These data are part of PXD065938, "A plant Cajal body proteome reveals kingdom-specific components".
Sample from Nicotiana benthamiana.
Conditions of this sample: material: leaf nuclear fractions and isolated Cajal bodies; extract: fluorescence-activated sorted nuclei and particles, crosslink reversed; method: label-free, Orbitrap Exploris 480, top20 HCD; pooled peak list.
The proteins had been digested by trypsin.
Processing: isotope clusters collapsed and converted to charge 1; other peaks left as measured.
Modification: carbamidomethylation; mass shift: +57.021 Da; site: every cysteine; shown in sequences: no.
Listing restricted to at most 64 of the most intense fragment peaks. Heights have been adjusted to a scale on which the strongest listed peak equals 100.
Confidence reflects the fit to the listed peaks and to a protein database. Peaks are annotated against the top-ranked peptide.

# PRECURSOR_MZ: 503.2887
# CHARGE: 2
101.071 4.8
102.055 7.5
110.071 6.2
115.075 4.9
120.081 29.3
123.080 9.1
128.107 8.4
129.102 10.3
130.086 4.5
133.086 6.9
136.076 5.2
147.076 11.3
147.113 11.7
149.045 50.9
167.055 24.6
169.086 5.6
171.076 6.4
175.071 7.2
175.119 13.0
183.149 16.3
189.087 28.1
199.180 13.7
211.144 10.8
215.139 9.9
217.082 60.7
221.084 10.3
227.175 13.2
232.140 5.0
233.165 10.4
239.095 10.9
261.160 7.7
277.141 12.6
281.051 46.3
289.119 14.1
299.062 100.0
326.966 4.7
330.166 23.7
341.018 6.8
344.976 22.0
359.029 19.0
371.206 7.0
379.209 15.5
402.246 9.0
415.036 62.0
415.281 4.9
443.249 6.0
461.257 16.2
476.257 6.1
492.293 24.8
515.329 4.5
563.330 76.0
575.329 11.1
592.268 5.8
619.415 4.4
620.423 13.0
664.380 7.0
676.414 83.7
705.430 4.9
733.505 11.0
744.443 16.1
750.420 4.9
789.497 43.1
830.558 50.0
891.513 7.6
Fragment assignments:
676.41  y6
563.33  y5
217.08  b2
789.50  y7
120.08  imm(F)
189.09  a2
492.29  y4
330.17  b3
379.21  y3
175.12  y1
102.06  imm(E)
443.25  b4
232.14  y2
Putative peptide: SEILALFGR
Confidence: secure
Molecular formula: C46H76N12O13
Calculated monoisotopic mass: 1004.5655 Da
Matched intensity: 36%
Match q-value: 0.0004
Observed mass: 1004.563 Da